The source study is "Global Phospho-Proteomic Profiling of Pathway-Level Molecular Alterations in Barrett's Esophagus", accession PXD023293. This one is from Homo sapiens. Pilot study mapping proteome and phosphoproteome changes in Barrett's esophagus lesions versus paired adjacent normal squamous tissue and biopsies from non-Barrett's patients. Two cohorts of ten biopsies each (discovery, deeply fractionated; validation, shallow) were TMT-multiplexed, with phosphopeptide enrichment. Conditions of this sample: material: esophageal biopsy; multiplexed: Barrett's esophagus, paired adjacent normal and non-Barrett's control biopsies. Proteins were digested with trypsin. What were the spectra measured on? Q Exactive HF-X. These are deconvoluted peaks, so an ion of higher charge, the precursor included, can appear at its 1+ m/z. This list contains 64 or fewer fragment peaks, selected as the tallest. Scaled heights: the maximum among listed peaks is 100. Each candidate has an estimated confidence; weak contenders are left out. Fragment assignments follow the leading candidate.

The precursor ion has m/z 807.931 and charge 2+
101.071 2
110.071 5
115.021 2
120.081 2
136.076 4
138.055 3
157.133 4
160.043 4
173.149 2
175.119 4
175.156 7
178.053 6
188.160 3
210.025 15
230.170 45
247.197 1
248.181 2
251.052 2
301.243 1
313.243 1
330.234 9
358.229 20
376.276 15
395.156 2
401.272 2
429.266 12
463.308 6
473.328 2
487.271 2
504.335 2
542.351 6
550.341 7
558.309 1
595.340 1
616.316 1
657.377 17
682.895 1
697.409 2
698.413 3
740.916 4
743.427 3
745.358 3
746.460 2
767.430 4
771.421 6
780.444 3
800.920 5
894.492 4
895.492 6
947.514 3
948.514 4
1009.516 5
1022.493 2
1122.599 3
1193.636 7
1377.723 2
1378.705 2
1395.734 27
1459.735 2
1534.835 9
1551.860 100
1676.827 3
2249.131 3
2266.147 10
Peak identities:
y1 376.276
y2 463.308
y3 550.341
y4 697.409
b1 358.229
b2 429.266
b3 542.351
b4 657.377
b5 771.421
y5-CH4SO 780.444
y6-CH4SO 894.492
y7-CH4SO 1009.516
y8-CH4SO 1122.599
y9-CH4SO 1193.636
a1 330.234
a2 401.272
a5 743.427
Q immonium 101.071
F immonium 120.081
cleaved tag 230.170
First choice: (+229.16)-QALDNM(+15.99)FSSK(+229.16)
Conf.: secure, 99%
Chemical formula: C64[13C]8H117N15[15N]2O22S | Bonds covered: 9 of 9 | Protein: Gastrokine-2 (GKN2, Q86XP6) | Position in protein: 105-114 | Precursor neutral mass: 1613.847 Da | Residues the ladder does not order: none